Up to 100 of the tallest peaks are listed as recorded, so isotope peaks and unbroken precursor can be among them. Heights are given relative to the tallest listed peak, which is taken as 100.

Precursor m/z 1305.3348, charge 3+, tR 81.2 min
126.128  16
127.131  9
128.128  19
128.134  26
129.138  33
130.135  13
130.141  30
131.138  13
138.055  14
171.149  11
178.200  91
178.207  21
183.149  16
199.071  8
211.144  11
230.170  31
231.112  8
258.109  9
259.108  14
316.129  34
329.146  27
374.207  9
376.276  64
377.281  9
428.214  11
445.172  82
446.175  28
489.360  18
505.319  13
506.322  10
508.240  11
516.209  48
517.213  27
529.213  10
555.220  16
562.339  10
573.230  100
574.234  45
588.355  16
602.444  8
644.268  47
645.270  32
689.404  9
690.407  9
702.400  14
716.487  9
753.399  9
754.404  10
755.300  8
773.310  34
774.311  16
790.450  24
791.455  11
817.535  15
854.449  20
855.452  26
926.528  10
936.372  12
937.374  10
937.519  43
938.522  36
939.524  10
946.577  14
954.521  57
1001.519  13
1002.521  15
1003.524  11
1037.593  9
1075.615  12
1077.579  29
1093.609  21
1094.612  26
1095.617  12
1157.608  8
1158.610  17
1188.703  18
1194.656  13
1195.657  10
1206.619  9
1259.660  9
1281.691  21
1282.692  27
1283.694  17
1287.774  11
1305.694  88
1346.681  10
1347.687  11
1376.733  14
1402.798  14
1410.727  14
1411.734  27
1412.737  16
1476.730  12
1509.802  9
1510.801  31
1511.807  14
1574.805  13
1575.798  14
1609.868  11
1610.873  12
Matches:
  VVDNPIYLSDMGAALTGAESHELQDVLEETNILK(tmt): 0.90
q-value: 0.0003
Protein's organism: Mus musculus
Measured neutral mass: 3912.983 Da
Residues whose order the peaks leave open: V1-N4, P5-Q24
Assigned peaks: 376.28 = y1; 489.36 = y2; 602.44 = y3; 716.49 = y4; 817.54 = y5; 946.58 = y6; 1075.62 = y7; 1188.70 = y8; 1287.77 = y9; 1402.80 = y10; 428.21 = b4; 508.24 = b5-NH3; 171.15 = a2; 230.17 = tag ion; 126.13 = reporter; 127.13 = reporter; 128.13 = reporter; 128.13 = reporter; 129.14 = reporter; 130.14 = reporter; 130.14 = reporter; 131.14 = reporter; 377.28 = y1 isotope

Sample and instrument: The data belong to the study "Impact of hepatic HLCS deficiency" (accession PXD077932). Taxonomy: Mus musculus. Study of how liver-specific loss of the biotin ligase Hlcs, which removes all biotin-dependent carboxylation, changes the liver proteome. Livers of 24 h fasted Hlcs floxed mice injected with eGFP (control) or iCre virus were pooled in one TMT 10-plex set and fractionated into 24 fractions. Recorded for this sample: run type: fraction series; material: liver; genotype: Hlcs floxed; time: 24 h fasted; tmt mix: eGFP-injected control and iCre-injected Hlcs liver knockout; fraction: 14. Proteolytic enzyme: trypsin. Spectra were acquired by HCD fragmentation; the instrument was Orbitrap Fusion Lumos.